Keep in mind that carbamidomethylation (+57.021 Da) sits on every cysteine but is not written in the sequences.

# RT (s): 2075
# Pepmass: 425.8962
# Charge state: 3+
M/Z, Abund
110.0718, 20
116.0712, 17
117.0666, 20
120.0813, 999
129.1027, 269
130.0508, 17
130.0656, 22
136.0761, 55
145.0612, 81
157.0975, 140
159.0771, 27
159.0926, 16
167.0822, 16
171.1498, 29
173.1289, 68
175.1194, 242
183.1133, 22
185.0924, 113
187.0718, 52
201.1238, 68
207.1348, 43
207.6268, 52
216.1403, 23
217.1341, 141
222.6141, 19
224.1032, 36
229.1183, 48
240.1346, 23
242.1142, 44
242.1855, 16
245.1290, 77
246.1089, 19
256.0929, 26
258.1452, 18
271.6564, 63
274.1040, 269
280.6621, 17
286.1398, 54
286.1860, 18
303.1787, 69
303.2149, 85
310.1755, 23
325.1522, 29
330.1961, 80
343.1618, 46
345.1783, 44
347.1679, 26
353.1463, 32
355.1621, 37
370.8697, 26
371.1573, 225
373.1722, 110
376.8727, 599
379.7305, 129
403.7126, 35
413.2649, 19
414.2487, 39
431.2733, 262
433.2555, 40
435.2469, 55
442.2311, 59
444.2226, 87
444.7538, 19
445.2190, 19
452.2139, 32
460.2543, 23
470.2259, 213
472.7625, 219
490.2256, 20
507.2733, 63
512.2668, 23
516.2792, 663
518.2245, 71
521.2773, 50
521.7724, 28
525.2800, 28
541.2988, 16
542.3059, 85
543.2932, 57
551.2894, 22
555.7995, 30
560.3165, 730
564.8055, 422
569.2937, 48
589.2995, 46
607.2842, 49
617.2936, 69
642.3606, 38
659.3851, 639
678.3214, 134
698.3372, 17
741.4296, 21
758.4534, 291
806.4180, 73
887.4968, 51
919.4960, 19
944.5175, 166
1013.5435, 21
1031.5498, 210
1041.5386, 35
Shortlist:
1) FPSGEVVEQKR, confident, 99%
Mass error: +3.8 ppm; Cleavages seen: 10 of 10; Protein's organism: Homo sapiens; Observed mass: 1274.667 Da
Fragment ions:
117.0666 → internal SG-28
120.0813 → F immonium
145.0612 → internal SG
157.0975 → internal PS-28
159.0771 → internal GE-28
167.0822 → internal PS-18
175.1194 → y1
185.0924 → internal PS
187.0718 → internal GE
201.1238 → internal EV-28
207.6268 → y3-17^2
216.1403 → y3^2
217.1341 → a2
224.1032 → internal PSG-18
229.1183 → internal EV
242.1142 → internal PSG
245.1290 → b2
256.0929 → internal SGE-18
271.6564 → y4-18^2
274.1040 → internal SGE
280.6621 → y4^2
286.1398 → internal GEV
286.1860 → y2-17
303.2149 → y2
330.1961 → y5^2
371.1573 → internal PSGE
373.1722 → internal SGEV
376.8727 → y10^3
379.7305 → y6^2
413.2649 → y3-18
414.2487 → y3-17
431.2733 → y3
435.2469 → y7-18^2
470.2259 → internal PSGEV
472.7625 → y8^2
507.2733 → y9-18^2
516.2792 → y9^2
518.2245 → b5
542.3059 → y4-18
543.2932 → y4-17
551.2894 → b10^2
555.7995 → y10-18^2
560.3165 → y4
564.8055 → y10^2
569.2937 → internal PSGEVV
589.2995 → a6
617.2936 → b6
642.3606 → y5-17
659.3851 → y5
741.4296 → y6-17
758.4534 → y6
887.4968 → y7
944.5175 → y8
1013.5435 → y9-18
1031.5498 → y9

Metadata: The sample analysed here came from Homo sapiens. Fragmentation | HCD.